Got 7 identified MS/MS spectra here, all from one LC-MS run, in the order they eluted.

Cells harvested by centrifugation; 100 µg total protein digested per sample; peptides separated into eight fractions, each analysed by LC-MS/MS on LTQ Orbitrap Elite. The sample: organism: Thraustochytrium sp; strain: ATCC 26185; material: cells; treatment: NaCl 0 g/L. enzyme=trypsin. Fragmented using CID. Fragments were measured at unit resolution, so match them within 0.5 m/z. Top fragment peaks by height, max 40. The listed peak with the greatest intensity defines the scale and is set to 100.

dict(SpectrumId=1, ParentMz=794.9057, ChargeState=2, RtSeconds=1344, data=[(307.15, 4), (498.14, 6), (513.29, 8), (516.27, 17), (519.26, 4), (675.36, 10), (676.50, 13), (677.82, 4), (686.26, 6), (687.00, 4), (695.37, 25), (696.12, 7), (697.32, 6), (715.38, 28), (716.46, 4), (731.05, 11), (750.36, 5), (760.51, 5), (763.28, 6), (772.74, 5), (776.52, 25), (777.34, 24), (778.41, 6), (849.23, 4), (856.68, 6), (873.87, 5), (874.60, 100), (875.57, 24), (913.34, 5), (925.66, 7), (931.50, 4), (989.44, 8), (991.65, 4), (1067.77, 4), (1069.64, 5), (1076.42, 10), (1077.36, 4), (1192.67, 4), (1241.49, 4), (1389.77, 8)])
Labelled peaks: 874.60 (y7), 715.38 (b7), 695.37 (y12++), 875.57 (y7 iso1), 676.50 (y5), 731.05 (y13++), 1076.42 (y9), 989.44 (y8), 1389.77 (y12), 513.29 (b5), 856.68 (y7-H2O), 913.34 (b9), 760.51 (y6-NH3), 1077.36 (y9 iso1), 716.46 (b7 iso1)
Leading candidate: KAPTDSDPTPQLYR
Confidence: 0.99
Alternatives: none

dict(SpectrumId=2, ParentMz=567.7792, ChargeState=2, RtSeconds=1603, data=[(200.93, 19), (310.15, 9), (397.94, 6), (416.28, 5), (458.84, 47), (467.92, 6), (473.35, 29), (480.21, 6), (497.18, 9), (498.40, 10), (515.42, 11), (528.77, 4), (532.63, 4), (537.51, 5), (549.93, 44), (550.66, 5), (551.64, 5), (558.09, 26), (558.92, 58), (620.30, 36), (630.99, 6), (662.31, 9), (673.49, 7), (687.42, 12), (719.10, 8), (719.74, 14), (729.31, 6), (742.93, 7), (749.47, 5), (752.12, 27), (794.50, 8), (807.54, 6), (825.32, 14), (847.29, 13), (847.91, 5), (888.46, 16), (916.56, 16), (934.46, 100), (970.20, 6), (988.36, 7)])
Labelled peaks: 934.46 (y7), 558.92 (prec-H2O++), 458.84 (y7-H2O++), 620.30 (y4), 473.35 (y3), 200.93 (b2), 916.56 (y7-H2O), 825.32 (b7), 847.29 (y6), 515.42 (b5), 498.40 (b5-NH3), 662.31 (b6), 497.18 (b5-H2O), 310.15 (y2), 988.36 (b8), 467.92 (y7++), 807.54 (b7-H2O), 416.28 (b4)
Leading candidate: AESQVFYYK
Confidence: 0.99
Alternatives: none

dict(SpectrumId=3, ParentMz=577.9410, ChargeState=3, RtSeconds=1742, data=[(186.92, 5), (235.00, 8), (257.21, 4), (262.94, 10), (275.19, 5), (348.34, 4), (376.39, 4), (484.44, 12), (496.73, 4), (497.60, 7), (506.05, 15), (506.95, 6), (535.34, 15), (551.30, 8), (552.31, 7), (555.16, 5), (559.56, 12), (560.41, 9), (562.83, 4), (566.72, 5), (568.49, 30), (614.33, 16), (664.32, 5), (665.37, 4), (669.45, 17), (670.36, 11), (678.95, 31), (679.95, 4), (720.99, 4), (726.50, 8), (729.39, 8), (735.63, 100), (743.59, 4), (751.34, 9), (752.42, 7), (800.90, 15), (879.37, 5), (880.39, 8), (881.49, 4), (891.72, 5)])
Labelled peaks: 735.63 (y14++), 678.95 (y13++), 614.33 (y12++ or y5-H2O), 800.90 (y15++), 262.94 (b2), 751.34 (y6-H2O), 726.50 (y14-H2O++), 729.39 (b14++), 235.00 (a2), 275.19 (y2), 257.21 (y2-H2O)
Leading candidate: MMIESGASGVHLEDQK
Confidence: 0.90
Alternatives: none

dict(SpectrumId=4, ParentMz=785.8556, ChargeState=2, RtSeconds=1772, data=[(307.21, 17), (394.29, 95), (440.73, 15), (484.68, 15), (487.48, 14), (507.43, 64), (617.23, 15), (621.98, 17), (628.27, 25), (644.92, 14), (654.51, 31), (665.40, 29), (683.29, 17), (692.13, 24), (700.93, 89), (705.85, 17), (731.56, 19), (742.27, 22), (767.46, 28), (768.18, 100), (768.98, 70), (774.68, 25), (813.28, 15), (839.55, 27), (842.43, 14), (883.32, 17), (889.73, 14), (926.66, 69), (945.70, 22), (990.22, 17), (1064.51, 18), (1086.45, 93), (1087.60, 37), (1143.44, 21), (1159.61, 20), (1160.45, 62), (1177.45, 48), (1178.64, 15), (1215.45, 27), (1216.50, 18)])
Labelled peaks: 768.18 (y6), 394.29 (y3), 1086.45 (y9), 700.93 (y12++), 926.66 (y8), 507.43 (y4), 1177.45 (b11), 1087.60 (y9 iso1), 654.51 (y5), 665.40 (y11++), 1215.45 (y10), 839.55 (y7), 628.27 (b6-NH3), 1159.61 (b11-H2O), 1064.51 (b10), 1216.50 (y10 iso1), 307.21 (y2), 617.23 (a6), 1178.64 (b11 iso1)
Leading candidate: AVANEC[Carbamidomethyl]SANFLSC[Carbamidomethyl]K
Confidence: 0.99
Alternatives: none

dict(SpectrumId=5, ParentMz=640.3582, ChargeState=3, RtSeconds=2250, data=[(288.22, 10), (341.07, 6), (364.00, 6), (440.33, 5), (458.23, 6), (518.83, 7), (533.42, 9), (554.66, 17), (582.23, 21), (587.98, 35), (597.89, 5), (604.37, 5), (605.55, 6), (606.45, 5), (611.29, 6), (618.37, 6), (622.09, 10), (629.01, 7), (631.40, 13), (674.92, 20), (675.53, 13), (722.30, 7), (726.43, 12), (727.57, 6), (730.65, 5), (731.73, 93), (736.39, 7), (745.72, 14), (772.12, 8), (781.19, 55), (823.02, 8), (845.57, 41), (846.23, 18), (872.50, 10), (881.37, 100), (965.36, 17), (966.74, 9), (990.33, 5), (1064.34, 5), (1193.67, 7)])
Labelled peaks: 881.37 (y17++), 731.73 (y14++), 781.19 (y15++), 845.57 (y16++), 587.98 (y17+++), 674.92 (y13++), 726.43 (y7), 823.02 (b16++), 772.12 (y15-H2O++), 1193.67 (b12), 341.07 (b4-H2O), 364.00 (y7++), 458.23 (b5), 727.57 (y7 iso1), 440.33 (b5-H2O), 1064.34 (b11)
Leading candidate: SAAEVLADHGLEPIKLGAK
Confidence: 0.99
Alternatives: none

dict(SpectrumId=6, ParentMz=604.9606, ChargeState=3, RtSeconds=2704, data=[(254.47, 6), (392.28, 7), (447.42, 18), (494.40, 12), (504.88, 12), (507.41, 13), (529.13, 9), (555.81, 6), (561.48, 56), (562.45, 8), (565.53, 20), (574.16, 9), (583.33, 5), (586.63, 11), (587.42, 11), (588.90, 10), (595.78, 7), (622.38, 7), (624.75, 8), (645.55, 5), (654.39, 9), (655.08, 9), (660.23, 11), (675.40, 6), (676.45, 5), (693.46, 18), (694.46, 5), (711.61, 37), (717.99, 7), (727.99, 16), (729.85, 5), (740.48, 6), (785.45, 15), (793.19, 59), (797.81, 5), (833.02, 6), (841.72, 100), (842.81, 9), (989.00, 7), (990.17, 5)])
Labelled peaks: 841.72 (y15++), 793.19 (y14++), 711.61 (y13++), 447.42 (y8++), 693.46 (y6), 507.41 (y4), 587.42 (b11-H2O++), 588.90 (y11-H2O++), 529.13 (y14+++), 622.38 (y5), 392.28 (b3), 675.40 (y6-H2O), 254.47 (y4++), 694.46 (y6 iso1)
Leading candidate: MPYNIADDSLADFGRK
Confidence: 0.99
Alternatives: none

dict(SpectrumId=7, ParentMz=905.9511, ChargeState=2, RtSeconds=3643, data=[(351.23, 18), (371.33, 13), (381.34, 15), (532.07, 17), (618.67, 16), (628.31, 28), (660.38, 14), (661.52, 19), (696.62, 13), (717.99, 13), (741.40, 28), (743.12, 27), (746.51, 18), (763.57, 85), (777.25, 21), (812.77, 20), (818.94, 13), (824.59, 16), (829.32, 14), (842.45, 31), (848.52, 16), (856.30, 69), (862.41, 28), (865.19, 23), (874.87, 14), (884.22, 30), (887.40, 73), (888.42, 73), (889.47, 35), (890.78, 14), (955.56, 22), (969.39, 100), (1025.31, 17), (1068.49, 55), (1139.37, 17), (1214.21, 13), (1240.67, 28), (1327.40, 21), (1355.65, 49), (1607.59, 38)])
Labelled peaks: 969.39 (y8), 856.30 (y7), 1068.49 (y9), 1355.65 (y12), 842.45 (b9), 741.40 (y6), 1240.67 (y11), 955.56 (b10), 351.23 (y3)
Leading candidate: LAGDVDTAVLDFQDFGK
Confidence: 0.99
Alternatives: none